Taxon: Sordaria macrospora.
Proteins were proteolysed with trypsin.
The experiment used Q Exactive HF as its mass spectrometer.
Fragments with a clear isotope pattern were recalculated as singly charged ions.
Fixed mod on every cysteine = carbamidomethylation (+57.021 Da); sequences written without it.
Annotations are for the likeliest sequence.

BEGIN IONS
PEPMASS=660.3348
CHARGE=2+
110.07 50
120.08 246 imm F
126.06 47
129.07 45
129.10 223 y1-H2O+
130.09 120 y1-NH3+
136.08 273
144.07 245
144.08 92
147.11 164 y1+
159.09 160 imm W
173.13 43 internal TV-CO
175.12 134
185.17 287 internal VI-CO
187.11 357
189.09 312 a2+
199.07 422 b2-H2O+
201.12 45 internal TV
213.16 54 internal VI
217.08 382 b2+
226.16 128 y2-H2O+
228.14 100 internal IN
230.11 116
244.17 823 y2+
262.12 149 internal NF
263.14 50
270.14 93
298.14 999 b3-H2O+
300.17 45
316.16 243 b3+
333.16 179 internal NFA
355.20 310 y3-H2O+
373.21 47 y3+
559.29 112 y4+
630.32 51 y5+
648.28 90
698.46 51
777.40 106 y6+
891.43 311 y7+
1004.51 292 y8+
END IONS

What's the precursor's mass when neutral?
The neutral mass is 1318.655 Da, from (m/z − 1.00728) × 2.

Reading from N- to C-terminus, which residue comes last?
Lysine (K)

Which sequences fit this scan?
DTVINFAWEPK [very strong]